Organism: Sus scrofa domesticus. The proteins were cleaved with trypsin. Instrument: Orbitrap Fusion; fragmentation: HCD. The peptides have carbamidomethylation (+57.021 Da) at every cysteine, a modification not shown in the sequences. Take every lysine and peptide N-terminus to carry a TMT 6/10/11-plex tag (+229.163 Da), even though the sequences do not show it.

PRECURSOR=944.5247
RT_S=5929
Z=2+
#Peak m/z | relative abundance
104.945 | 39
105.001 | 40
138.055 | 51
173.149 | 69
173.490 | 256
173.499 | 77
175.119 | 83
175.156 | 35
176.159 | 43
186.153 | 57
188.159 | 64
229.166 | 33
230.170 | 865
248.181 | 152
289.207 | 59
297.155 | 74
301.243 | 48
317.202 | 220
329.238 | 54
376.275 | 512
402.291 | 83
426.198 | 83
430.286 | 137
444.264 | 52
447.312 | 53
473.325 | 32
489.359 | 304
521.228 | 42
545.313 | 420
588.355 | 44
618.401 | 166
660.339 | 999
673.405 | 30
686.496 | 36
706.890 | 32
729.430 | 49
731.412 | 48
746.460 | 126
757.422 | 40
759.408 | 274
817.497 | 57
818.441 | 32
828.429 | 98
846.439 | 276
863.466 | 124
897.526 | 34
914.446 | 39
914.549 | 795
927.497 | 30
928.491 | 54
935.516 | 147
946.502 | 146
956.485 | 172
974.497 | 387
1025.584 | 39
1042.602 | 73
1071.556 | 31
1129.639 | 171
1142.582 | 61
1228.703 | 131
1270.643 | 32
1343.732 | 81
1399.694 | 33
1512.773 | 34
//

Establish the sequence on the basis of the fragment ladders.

Precursor m/z 944.5247, charge 2+, neutral mass 1887.035 Da.

y-ion series, C-terminus onward, starting at 19.018 (water plus a proton):
y1 376.275: +357.257 = K(+229.16)
y2 489.359: +113.084 = L/I
y3 618.401: +129.042 = E
y4 746.460: +128.059 = Q
y5 817.497: +71.037 = A
y6 914.549: +97.052 = P
y7 1042.602: +128.053 = Q
y8 1129.639: +87.037 = S
y9 1228.703: +99.064 = V
y10 1343.732: +115.029 = D
From the last y ion to the intact peptide (MH+): 544.31 = an unassigned stretch

Take a proton (1.007) as the start and read the b series from the N-terminus:
b1 317.202: +316.195 = S with the terminal +229.16
b2 430.286: +113.084 = L/I
b3 545.313: +115.027 = D
b4 660.339: +115.026 = D
b5 759.408: +99.069 = V
b6 846.439: +87.031 = S
b7 974.497: +128.058 = Q
b8 1071.556: +97.059 = P
b9 1142.582: +71.026 = A
b10 1270.643: +128.061 = Q
b11 1399.694: +129.051 = E
b12 1512.773: +113.079 = L/I
From the final b ion to the whole peptide (MH+ minus water): 357.26 = K(+229.16)

matched_peptide = SLDDVSQPAQELK; calculated_mass = 1887.036 Da. These steps cannot tell L from I.

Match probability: 99%
What each peak is: {"tag ion": 230.17, "a1": 289.21, "internal QPA": 297.16, "b1": 317.20, "y1": 376.28, "a2": 402.29, "internal PAQE": 426.20, "b2": 430.29, "y2": 489.36, "b3": 545.31, "y3": 618.40, "b4": 660.34, "y4-NH3": 729.43, "a5": 731.41, "y4": 746.46, "b5": 759.41, "y5": 817.50, "a6": 818.44, "b6-H2O": 828.43, "b6": 846.44, "y6-NH3": 897.53, "y6": 914.55, "prec-H2O^2": 935.52, "a7": 946.50, "b7-H2O": 956.49, "b7": 974.50, "y7-NH3": 1025.58, "y7": 1042.60, "b8": 1071.56, "y8": 1129.64, "b9": 1142.58, "y9": 1228.70, "b10": 1270.64, "y10": 1343.73, "b11": 1399.69, "b12": 1512.77}